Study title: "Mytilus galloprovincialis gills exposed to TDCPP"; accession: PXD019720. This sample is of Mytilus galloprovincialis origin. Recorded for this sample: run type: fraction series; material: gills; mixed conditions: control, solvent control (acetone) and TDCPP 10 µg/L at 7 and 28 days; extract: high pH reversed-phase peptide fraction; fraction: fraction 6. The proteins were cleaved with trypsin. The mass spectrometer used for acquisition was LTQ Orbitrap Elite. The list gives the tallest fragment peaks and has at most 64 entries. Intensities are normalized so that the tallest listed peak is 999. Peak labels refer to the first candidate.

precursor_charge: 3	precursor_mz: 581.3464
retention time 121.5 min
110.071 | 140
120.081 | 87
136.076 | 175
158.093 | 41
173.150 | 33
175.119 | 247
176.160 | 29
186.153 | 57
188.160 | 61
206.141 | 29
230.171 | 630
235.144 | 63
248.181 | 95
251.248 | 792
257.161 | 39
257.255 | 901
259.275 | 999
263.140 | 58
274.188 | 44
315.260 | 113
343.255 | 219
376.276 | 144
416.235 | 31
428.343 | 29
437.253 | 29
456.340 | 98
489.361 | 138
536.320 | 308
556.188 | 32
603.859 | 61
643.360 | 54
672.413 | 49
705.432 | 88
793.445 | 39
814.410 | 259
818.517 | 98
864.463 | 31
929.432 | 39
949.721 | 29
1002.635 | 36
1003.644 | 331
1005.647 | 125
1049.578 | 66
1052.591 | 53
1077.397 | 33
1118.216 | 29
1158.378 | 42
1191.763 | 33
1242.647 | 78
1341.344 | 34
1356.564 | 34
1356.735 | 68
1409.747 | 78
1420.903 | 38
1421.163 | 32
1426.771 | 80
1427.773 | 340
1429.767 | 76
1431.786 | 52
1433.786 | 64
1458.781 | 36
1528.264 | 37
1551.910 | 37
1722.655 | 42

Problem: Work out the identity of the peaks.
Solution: 175.119 y1 +R | 274.188 y2 +V | 437.253 y3 +Y | 536.320 y4 +V | 814.410 y6 +YD | 929.432 y7 +D | 343.255 b1 +[TMT6plex]-I | 456.340 b2 +I | 603.859 b6^2 | 158.093 y1-NH3 | 257.161 y2-NH3 | 315.260 a1 | 428.343 a2 | 136.076 imm. Y | 230.171 intact tag

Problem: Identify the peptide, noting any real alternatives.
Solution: [TMT6plex]-IIK[TMT6plex]DYDVYVR
Probability correct: 0.99

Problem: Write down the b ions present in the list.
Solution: b1, b2 and b6.

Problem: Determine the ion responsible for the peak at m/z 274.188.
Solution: The annotation at m/z 274.188 is y2, which stands for the last 2 residues (VR), charge 1+.

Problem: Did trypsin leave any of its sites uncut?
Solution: 1 found, after K3.

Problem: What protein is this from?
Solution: choline-phosphate cytidylyltransferase (MGAL_10B026446, A0A8B6HI88), residues 206 to 215.